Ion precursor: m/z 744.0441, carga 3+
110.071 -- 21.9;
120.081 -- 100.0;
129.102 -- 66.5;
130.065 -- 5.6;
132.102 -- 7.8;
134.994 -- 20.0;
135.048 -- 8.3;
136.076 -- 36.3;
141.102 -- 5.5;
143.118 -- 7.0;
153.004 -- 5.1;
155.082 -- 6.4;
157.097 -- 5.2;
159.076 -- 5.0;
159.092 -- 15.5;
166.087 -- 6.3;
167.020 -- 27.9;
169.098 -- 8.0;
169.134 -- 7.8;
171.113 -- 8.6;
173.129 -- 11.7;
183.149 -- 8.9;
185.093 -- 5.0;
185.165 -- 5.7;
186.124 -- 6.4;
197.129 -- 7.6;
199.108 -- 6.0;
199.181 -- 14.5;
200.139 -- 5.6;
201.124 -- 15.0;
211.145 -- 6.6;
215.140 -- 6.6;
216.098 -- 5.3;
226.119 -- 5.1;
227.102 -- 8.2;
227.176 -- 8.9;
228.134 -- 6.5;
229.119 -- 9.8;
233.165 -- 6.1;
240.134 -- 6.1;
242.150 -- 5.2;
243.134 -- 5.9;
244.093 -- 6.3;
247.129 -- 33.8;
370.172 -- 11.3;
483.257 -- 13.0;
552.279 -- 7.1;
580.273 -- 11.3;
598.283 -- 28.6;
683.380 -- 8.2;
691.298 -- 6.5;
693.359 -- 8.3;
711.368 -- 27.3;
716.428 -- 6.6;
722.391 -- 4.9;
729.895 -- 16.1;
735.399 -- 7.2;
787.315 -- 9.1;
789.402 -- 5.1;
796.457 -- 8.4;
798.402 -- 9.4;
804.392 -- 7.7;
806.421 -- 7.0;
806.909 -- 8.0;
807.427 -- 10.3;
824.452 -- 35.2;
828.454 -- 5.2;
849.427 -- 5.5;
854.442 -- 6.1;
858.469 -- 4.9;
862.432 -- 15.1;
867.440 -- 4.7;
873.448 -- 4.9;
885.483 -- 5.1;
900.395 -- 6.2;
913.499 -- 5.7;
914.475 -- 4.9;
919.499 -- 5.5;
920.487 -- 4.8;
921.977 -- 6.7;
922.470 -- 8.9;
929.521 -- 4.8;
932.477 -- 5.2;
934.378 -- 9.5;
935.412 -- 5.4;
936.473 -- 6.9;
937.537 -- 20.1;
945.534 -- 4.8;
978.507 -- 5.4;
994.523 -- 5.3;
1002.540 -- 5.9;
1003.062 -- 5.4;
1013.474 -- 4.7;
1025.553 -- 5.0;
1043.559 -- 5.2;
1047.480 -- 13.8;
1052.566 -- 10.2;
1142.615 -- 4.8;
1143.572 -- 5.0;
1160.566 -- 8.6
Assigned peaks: 247.129 = y2+, 155.082 = b2+, 370.172 = b4+, 483.257 = b5+, 598.283 = b6+, 711.368 = b7+, 824.452 = b8+, 937.537 = b9+, 1052.566 = b10+, 683.380 = b13++, 798.402 = b15++, 862.432 = b16++, 229.119 = y2-H2O+, 1160.566 = y10-H2O+, 921.977 = y16-H2O++, 922.470 = y16-NH3++, 580.273 = b6-H2O+, 693.359 = b7-H2O+, 807.427 = b8-NH3+, 789.402 = b15-H2O++, 796.457 = a8+, 120.081 = imm(F)
Leading candidate: PGSQLDILIDQGKDDQFLLD - near certain
Modifications: none; Calculated monoisotopic mass: 2229.1165 Da; Protein: S-formylglutathione hydrolase (ESD, P10768); Residues: 212-231; Residues the ladder does not order: P1-G2, S3-Q4, Q11-K13, F17-L18, L19-D20

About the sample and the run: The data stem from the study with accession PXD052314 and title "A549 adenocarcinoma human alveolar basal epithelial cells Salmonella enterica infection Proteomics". Species listed for the study: Escherichia coli and Homo sapiens. The sample: strain: A549; material: cells. Measurement was carried out with no protease digestion. Fragment spectra were generated by HCD and measured on Orbitrap Exploris 480.